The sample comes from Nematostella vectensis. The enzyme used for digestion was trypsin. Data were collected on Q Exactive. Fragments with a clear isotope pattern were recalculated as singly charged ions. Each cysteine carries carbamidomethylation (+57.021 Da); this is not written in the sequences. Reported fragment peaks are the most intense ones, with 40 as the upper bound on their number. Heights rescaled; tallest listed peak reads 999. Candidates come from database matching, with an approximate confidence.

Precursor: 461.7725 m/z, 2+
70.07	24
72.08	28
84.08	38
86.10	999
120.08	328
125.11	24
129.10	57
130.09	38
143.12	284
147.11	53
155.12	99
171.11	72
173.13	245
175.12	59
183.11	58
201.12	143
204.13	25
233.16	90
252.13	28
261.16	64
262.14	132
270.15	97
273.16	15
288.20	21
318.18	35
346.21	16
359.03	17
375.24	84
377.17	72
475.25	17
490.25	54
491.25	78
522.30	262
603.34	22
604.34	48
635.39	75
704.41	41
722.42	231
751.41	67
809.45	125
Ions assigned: {"175.12": "y1 +R", "288.20": "y2 +L", "375.24": "y3 +S", "522.30": "y4 +F", "635.39": "y5 +L", "722.42": "y6 +S", "809.45": "y7 +S", "201.12": "b2 +LS", "704.41": "y6-18", "183.11": "b2-18", "270.15": "b3-18", "173.13": "a2", "233.16": "int(LF-28)", "261.16": "int(LF)", "86.10": "imm(L/I)", "120.08": "imm(F)"}
Peptide call: LSSLFSLR (prob. 99%)
Calculated monoisotopic mass: 921.5284 Da | Matched intensity: 69% | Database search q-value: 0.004 | Measured neutral mass: 921.530 Da | Peptide ends: one end was not made by the enzyme | Residues whose order the peaks leave open: none